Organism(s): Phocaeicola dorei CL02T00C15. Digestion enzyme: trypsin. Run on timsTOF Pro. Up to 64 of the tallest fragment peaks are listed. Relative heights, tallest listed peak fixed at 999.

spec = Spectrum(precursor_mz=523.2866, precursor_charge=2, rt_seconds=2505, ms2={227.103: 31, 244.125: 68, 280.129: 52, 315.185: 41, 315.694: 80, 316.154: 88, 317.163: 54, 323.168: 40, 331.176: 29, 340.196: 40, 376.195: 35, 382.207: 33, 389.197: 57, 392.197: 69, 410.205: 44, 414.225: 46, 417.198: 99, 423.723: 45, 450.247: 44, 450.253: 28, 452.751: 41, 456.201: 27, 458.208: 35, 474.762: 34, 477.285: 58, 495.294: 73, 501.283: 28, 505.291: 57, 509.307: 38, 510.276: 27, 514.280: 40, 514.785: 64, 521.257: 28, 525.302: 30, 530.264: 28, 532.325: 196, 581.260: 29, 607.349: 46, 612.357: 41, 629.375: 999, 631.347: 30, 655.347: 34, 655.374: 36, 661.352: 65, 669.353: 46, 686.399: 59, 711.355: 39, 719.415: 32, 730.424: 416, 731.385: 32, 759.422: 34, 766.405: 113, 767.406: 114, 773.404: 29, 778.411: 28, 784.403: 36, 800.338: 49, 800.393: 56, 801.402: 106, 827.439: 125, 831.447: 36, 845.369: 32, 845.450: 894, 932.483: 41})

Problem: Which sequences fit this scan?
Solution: SIDTPPFIR - 99%

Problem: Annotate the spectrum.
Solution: 316.154 -> b_3; 414.225 -> y_7-H2O²⁺; 417.198 -> b_4; 514.280 -> parent-H2O²⁺; 532.325 -> y_4; 629.375 -> y_5; 730.424 -> y_6; 827.439 -> y_7-H2O; 845.450 -> y_7

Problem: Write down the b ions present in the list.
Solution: b3 and b4.

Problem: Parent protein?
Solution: Lipoprotein (E1J06_13170, A0AAX2R576), residues 102 to 110.

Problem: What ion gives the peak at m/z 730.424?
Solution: The signal at m/z 730.424 is annotated y_6: the last 6 residues (TPPFIR), charge 1+.